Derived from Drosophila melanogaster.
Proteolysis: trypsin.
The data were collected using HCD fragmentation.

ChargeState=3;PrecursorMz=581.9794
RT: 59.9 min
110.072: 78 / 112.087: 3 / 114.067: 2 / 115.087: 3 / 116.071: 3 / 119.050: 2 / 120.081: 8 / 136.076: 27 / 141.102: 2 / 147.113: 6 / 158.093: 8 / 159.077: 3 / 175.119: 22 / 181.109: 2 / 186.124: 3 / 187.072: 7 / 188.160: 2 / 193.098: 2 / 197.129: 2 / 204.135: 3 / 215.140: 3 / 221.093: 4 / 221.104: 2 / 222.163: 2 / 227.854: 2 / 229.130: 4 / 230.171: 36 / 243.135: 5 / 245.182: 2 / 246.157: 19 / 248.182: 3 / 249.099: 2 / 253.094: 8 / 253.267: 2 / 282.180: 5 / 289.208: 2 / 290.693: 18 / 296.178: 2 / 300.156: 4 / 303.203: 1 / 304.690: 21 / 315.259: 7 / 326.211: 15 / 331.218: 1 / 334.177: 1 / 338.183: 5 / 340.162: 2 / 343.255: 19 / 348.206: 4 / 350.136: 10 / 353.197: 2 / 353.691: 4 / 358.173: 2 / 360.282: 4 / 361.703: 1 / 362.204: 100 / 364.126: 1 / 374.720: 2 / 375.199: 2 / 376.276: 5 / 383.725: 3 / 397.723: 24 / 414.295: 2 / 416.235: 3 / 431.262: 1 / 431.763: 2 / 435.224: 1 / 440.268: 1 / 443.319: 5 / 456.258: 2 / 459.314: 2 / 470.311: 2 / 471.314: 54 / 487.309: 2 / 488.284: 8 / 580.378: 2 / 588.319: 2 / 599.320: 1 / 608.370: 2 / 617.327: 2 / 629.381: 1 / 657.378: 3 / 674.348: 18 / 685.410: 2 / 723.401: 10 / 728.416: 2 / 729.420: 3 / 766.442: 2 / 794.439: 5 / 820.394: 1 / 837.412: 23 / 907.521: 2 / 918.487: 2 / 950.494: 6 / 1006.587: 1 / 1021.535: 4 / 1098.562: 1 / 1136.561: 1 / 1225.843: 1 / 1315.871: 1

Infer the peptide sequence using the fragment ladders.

Precursor m/z 581.9794 at 3+ works out to 1742.916 Da neutral mass.

The y series goes from the C-terminus, and its starting value is water plus a proton (19.018):
y1 175.119: +156.101 = R
y2 246.157: +71.038 = A
y3 375.199: +129.042 = E
y4 488.284: +113.085 = L/I
y5 617.327: +129.043 = E
y6 674.348: +57.021 = G
y7 837.412: +163.064 = Y
y8 950.494: +113.082 = L/I
y9 1021.535: +71.041 = A
y10 1136.561: +115.026 = D
Spacing between the final y ion and MH+: 607.36 = a gap (residues unknown)

b series, read from the N-terminus, beginning at a proton (1.007):
b1 343.255: +342.248 = L/I with the terminal +229.16
b2 471.314: +128.059 = Q
b3 608.370: +137.056 = H
b4 723.401: +115.031 = D
b5 794.439: +71.038 = A
b6 907.521: +113.082 = L/I

Peptide matched to the spectrum: [+229.1629]-IQHDAIYGEIEAR, computed mass 1742.915 Da. Telling L from I takes more than these masses.

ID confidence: 0.99
Labelled peaks: {"H immonium": 110.07, "R-NH3 immonium": 112.09, "Y immonium": 136.08, "y1-NH3": 158.09, "internal DA-CO": 159.08, "y1": 175.12, "internal DA": 187.07, "internal YG-CO": 193.10, "internal EI-CO": 215.14, "internal YG": 221.09, "y2-NH3": 229.13, "tag ion": 230.17, "internal EI": 243.14, "y2": 246.16, "internal HD": 253.09, "b3-NH3 2+": 296.18, "internal DAI": 300.16, "b3 2+": 304.69, "a1": 315.26, "internal IYG": 334.18, "b1": 343.26, "internal YGE": 350.14, "b4-H2O 2+": 353.20, "b4-NH3 2+": 353.69, "y3-NH3": 358.17, "b4 2+": 362.20, "y3": 375.20, "b5 2+": 397.72, "a2": 443.32, "b2": 471.31, "y4": 488.28, "a3": 580.38, "y5-H2O": 599.32, "b3": 608.37, "y5": 617.33, "y6": 674.35, "b4": 723.40, "a5": 766.44, "b5": 794.44, "y7": 837.41, "b6": 907.52, "y8": 950.49, "y9": 1021.54, "y10": 1136.56}